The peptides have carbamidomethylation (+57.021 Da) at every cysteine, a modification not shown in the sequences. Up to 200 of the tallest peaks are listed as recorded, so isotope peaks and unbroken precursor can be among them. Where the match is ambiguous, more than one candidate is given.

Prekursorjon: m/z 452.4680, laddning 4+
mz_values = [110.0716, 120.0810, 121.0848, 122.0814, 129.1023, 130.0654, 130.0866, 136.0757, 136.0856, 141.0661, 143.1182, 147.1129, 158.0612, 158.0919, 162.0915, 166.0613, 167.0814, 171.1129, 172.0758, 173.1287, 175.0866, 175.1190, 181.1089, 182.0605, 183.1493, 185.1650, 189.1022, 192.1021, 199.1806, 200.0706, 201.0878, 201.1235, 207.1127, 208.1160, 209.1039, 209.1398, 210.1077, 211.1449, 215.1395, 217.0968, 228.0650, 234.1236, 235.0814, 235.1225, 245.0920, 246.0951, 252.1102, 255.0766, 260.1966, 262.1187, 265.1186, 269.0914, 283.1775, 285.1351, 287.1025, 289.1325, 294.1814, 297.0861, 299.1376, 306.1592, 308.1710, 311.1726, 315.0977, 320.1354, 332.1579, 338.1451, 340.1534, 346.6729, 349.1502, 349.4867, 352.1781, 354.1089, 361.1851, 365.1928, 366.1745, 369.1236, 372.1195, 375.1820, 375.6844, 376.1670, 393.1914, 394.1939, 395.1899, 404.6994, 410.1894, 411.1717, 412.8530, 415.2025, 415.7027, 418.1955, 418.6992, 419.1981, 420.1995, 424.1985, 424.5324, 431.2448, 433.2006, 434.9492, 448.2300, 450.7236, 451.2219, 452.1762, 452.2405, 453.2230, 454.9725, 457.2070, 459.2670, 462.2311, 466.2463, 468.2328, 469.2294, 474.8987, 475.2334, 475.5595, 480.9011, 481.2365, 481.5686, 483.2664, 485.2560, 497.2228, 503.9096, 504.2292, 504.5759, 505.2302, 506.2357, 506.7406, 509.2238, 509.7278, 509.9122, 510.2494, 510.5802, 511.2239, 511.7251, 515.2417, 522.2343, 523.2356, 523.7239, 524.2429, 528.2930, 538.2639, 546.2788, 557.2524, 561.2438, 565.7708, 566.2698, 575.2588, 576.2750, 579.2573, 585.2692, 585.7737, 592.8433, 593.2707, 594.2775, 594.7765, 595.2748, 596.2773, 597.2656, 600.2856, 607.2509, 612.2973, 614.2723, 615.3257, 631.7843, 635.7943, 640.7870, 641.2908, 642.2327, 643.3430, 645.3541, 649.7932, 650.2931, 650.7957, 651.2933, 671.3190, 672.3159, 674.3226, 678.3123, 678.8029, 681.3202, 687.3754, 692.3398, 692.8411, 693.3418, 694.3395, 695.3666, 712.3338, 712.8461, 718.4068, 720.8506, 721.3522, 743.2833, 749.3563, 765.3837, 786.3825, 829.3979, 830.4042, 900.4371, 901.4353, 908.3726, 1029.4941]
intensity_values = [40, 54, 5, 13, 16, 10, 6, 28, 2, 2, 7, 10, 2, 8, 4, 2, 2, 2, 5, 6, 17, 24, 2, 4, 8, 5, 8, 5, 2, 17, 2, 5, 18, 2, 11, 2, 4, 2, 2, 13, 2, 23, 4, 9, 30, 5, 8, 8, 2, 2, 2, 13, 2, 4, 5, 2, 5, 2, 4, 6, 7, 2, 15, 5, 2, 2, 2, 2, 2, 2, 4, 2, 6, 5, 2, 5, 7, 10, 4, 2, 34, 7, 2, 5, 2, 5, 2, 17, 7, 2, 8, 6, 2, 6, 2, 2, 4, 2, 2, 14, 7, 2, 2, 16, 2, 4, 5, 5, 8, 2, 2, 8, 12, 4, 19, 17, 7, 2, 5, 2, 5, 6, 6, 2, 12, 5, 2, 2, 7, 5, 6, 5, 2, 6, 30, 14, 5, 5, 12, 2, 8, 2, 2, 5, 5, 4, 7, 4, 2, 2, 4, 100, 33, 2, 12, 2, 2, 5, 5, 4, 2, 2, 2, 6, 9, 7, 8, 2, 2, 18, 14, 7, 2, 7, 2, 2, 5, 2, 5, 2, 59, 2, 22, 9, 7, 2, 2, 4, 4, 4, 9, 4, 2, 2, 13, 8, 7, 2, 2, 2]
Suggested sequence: NFSGLTGTEAHVAESMR
How sure: near certain
Could also be: none close
Mods: none; Formula: C75H119N23O27S; Calculated mass: 1805.8366 Da; Bonds covered: 12 of 16; Source protein: Suppressor of cytokine signaling 6 (SOCS6, O14544); Taxon: Homo sapiens; Neutral mass: 1805.843 Da
Fragment assignments: 175.1190 y1 | 306.1592 y2 | 393.1914 y3 | 522.2343 y4 | 593.2707 y5 | 692.3398 y6 | 346.6729 y6 2+ | 829.3979 y7 | 415.2025 y7 2+ | 900.4371 y8 | 450.7236 y8 2+ | 515.2417 y9 2+ | 565.7708 y10 2+ | 262.1187 b2 | 349.1502 b3 | 158.0919 y1-NH3 | 289.1325 y2-NH3 | 375.1820 y3-H2O | 376.1670 y3-NH3 | 575.2588 y5-H2O | 674.3226 y6-H2O | 506.2357 y9-H2O 2+ | 557.2524 y10-NH3 2+ | 585.2692 y11-H2O 2+ | 635.7943 y12-H2O 2+ | 720.8506 y14-H2O 2+ | 245.0920 b2-NH3 | 234.1236 a2 | 143.1182 int. GL-CO | 171.1129 int. GL | 181.1089 int. AH-CO | 201.0878 int. EA | 209.1039 int. AH | 215.1395 int. LT | 308.1710 int. AHV | 320.1354 int. EAH-H2O | 338.1451 int. EAH | 110.0716 imm. H | 120.0810 imm. F | 121.0848 imm. F isotope | 210.1077 int. AH isotope | 246.0951 b2-NH3 isotope | 394.1939 y3 isotope | 415.7027 y7 2+ isotope | 451.2219 y8 2+ isotope | 506.7406 y9-H2O 2+ isotope | 523.2356 y4 isotope | 524.2429 y4 2nd isotope | 566.2698 y10 2+ isotope | 585.7737 y11-H2O 2+ isotope | 594.2775 y5 isotope | 693.3418 y6 isotope | 694.3395 y6 2nd isotope | 721.3522 y14-H2O 2+ isotope | 830.4042 y7 isotope | 901.4353 y8 isotope

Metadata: organism=Homo sapiens. Proteins were digested with trypsin. Fragmented by HCD.